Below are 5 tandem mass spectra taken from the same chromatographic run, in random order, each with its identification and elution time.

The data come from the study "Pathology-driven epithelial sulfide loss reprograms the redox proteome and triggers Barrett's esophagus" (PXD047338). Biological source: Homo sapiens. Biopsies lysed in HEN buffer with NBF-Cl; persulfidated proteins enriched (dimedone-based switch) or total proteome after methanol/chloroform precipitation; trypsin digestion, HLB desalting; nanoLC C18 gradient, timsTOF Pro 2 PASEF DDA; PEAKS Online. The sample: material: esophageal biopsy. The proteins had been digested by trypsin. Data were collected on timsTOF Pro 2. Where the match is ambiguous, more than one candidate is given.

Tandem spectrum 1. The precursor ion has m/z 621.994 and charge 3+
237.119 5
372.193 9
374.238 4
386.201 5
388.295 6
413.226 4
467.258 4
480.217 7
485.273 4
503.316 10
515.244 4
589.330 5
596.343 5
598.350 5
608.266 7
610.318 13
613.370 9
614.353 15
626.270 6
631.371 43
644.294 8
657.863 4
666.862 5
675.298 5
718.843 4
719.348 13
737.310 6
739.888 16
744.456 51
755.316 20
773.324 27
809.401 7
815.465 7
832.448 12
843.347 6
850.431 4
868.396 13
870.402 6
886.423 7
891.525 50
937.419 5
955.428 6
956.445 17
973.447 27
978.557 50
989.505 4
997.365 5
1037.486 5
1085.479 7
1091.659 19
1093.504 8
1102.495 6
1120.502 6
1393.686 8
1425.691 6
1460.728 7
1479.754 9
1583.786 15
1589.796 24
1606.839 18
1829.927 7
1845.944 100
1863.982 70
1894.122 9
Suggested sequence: EKQEEELSFLQDKLK
Match confidence: 99%
Lower-ranked matches: none
Peak annotations:
* 386.201 = b3
* 388.295 = y3
* 485.273 = internal LQDK
* 503.316 = y4
* 515.244 = b4
* 613.370 = y5-H2O
* 614.353 = y5-NH3
* 626.270 = b5-H2O
* 631.371 = y5
* 644.294 = b5
* 666.862 = y11-NH3²⁺
* 739.888 = y12²⁺
* 744.456 = y6
* 755.316 = b6-H2O
* 773.324 = b6
* 850.431 = b14-H2O²⁺
* 868.396 = b7-H2O
* 886.423 = b7
* 891.525 = y7
* 955.428 = b8-H2O
* 973.447 = b8
* 978.557 = y8
* 1091.659 = y9
* 1102.495 = b9-H2O
* 1120.502 = b9
* 1589.796 = y13-NH3
* 1606.839 = y13
RT: 70.1 min

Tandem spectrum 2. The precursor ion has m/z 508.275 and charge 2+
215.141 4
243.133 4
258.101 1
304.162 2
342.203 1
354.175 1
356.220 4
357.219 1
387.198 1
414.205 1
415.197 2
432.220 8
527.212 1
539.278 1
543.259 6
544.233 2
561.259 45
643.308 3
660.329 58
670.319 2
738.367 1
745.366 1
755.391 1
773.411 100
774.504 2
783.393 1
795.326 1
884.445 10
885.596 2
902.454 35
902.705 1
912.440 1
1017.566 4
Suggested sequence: LELVEQER
Match confidence: 99%
Lower-ranked matches: none
Peak annotations:
* 215.141 = a2
* 243.133 = b2
* 304.162 = y2
* 342.203 = internal ELV
* 356.220 = b3
* 414.205 = y3-H2O
* 415.197 = y3-NH3
* 432.220 = y3
* 543.259 = y4-H2O
* 544.233 = y4-NH3
* 561.259 = y4
* 643.308 = y5-NH3
* 660.329 = y5
* 755.391 = y6-H2O
* 773.411 = y6
* 884.445 = y7-H2O
* 902.454 = y7
RT: 37.9 min

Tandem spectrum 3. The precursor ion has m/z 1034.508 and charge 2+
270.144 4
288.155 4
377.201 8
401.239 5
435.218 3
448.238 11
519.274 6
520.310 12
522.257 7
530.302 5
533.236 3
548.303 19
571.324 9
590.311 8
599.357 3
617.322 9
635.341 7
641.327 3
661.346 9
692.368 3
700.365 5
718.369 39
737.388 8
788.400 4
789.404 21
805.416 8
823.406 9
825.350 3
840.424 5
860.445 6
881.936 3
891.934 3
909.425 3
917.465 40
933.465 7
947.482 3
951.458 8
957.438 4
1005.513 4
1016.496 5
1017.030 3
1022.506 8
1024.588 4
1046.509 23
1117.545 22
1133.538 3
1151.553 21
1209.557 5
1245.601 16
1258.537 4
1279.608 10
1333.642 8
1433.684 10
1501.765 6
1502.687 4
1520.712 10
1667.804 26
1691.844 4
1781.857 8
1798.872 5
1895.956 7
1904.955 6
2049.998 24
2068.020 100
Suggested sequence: SSLIFSTSQAEGAAGAAAATEK
Match confidence: 99%
Lower-ranked matches: none
Peak annotations:
* 270.144 = b3-H2O
* 288.155 = b3
* 377.201 = y3
* 401.239 = b4
* 448.238 = y4
* 519.274 = y5
* 520.310 = a5
* 530.302 = b5-H2O
* 548.303 = b5
* 590.311 = y6
* 617.322 = b6-H2O
* 635.341 = b6
* 661.346 = y7
* 700.365 = y8-H2O
* 718.369 = y8
* 789.404 = y9
* 805.416 = b8-H2O
* 823.406 = b8
* 860.445 = y10
* 881.936 = y19-H2O²⁺
* 917.465 = y11
* 933.465 = b9-H2O
* 947.482 = y20²⁺
* 1022.506 = b10
* 1046.509 = y12
* 1117.545 = y13
* 1133.538 = b11-H2O
* 1151.553 = b11
* 1245.601 = y14
* 1279.608 = b13
* 1433.684 = y16
* 1502.687 = y17-H2O
* 1520.712 = y17
* 2068.020 = prec
RT: 72.5 min

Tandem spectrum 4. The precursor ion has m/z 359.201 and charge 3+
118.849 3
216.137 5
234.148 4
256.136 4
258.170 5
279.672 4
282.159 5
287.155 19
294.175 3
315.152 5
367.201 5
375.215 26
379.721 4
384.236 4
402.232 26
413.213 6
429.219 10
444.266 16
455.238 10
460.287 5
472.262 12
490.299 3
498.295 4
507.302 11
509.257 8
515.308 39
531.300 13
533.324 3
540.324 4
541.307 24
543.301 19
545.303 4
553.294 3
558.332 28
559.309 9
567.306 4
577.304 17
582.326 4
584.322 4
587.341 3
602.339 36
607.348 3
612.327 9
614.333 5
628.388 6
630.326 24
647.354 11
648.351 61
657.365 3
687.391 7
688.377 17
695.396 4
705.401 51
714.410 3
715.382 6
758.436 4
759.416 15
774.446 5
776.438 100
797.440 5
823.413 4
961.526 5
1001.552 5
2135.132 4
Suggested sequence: EGIAFRPASK
Match confidence: 99%
Lower-ranked matches: none
Peak annotations:
* 216.137 = y2-H2O
* 234.148 = y2
* 279.672 = y5²⁺
* 375.215 = internal AFR
* 379.721 = y7-H2O²⁺
* 402.232 = y4
* 413.213 = b8-NH3²⁺
* 472.262 = internal AFRP
* 540.324 = y5-H2O
* 541.307 = y5-NH3
* 558.332 = y5
* 687.391 = y6-H2O
* 688.377 = y6-NH3
* 705.401 = y6
* 758.436 = y7-H2O
* 759.416 = y7-NH3
* 776.438 = y7
RT: 31.7 min

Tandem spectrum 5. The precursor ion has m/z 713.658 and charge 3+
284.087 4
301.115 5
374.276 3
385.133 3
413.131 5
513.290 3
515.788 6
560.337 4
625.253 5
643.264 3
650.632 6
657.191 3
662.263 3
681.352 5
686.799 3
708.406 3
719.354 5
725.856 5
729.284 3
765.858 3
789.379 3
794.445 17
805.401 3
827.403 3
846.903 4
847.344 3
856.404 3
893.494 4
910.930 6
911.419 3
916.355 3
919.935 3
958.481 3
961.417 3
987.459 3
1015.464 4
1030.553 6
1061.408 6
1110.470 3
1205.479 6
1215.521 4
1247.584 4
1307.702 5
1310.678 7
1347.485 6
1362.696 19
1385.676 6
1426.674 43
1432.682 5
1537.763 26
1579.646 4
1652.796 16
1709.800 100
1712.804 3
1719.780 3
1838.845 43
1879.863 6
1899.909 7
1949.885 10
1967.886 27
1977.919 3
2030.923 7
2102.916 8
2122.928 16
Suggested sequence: GNEEGDSSGFEHVFSGEVKK
Match confidence: 99%
Lower-ranked matches: none
Peak annotations:
* 284.087 = b3-NH3
* 301.115 = b3
* 374.276 = y3
* 413.131 = b4-NH3
* 515.788 = y9²⁺
* 560.337 = y5
* 725.856 = y13²⁺
* 794.445 = y7
* 846.903 = y16-NH3²⁺
* 893.494 = y8
* 910.930 = y17-H2O²⁺
* 911.419 = y17-NH3²⁺
* 919.935 = y17²⁺
* 1030.553 = y9
* 1537.763 = y14
* 1579.646 = b15
* 1652.796 = y15
* 1709.800 = y16
* 1838.845 = y17
* 1949.885 = y18-H2O
* 1967.886 = y18
RT: 54.6 min